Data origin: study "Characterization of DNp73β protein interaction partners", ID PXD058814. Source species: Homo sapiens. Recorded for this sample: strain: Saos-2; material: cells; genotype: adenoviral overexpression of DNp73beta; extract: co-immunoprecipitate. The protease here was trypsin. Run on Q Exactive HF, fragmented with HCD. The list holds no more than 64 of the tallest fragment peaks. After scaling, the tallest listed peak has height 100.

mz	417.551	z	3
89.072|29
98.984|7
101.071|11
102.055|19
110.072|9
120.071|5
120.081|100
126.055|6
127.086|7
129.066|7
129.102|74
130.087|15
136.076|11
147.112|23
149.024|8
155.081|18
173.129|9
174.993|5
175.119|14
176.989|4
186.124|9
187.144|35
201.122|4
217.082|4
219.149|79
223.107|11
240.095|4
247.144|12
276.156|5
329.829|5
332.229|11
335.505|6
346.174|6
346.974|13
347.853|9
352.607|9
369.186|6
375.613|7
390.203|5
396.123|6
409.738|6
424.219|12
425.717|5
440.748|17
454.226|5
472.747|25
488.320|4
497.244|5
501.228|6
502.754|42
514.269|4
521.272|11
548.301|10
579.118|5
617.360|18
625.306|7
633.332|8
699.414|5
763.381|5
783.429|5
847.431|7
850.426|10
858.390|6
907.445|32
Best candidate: FVPGSSQSEGKK
ID confidence: 0.99
Could also be: none close
Mods: none
Bonds covered: 6 of 11
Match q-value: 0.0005
What each peak is: immonium Q at 101.071, immonium E at 102.055, immonium F at 120.081, y1-H2O at 129.102, y1-NH3 at 130.087, y1 at 147.112, a2 at 219.149, b2 at 247.144, y3 at 332.229, y10+++ at 335.505, y8++ at 425.717, y9++ at 454.226, y10++ at 502.754, y5 at 548.301, y8 at 850.426, y9 at 907.445